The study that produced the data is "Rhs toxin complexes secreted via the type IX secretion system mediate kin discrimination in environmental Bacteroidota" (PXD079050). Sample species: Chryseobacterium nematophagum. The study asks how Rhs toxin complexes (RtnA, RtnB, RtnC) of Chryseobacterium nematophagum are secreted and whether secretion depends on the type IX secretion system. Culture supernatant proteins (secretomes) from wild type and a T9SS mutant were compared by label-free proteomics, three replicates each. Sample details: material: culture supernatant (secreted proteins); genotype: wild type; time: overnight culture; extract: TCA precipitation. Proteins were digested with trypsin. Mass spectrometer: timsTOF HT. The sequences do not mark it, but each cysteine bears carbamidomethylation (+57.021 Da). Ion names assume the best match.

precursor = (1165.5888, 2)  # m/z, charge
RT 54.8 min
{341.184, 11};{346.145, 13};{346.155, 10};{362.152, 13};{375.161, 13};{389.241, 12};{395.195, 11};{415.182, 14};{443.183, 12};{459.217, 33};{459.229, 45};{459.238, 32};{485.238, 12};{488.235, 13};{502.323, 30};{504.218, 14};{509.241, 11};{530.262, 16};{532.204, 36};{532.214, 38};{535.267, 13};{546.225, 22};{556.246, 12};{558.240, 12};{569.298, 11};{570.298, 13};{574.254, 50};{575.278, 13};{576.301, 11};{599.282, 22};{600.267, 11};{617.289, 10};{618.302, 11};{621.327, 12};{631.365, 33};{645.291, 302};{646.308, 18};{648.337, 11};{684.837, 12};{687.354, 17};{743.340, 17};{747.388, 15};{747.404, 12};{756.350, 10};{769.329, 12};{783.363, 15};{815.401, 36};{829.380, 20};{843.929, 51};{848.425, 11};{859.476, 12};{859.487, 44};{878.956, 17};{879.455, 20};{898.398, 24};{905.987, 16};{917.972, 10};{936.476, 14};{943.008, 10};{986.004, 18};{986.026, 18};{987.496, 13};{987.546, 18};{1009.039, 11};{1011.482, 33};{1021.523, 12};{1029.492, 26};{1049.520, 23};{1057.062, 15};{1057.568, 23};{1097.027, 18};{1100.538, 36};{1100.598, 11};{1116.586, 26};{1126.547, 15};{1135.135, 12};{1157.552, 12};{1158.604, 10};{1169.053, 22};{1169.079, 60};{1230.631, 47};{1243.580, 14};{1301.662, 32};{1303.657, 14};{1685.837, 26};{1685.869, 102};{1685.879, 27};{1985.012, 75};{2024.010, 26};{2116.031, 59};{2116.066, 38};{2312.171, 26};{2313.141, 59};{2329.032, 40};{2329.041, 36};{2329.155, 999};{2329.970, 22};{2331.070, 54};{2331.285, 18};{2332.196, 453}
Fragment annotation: 389.241 y3 +ELK | 502.323 y4 +L | 631.365 y5 +E | 859.476 y7 +LD | 987.546 y8 +Q | 1116.586 y9 +E | 1230.631 y10 +N | 1301.662 y11 +A | 1685.869 y15 | 878.956 y16²⁺ +A | 936.476 y17²⁺ +D | 1985.012 y18 +I | 2116.031 y19 +M | 346.145 b3 +DVM | 459.229 b4 +I | 574.254 b5 +D | 645.291 b6 +A | 829.380 b8 +PS | 1029.492 b10 +SI | 1100.538 b11 +A | 1049.520 y19-H2O²⁺ | 556.246 b5-H2O | 898.398 b9-H2O | 1011.482 b10-H2O | 485.238 internal NEQL | 879.455 y16²⁺ isotope
Matches:
- DVMIDAPSSIANEQLDELELK: 0.99
PTMs: none | Molecular formula: C99H164N24O38S | Theoretical neutral mass: 2329.1359 Da | Precursor mass error: +11.6 ppm | Bond coverage: 14 of 20 | Protein match: Aspartate--tRNA ligase (aspS, A0A3M7L5V3) | Residues: 559-579 | Species: Chryseobacterium nematophagum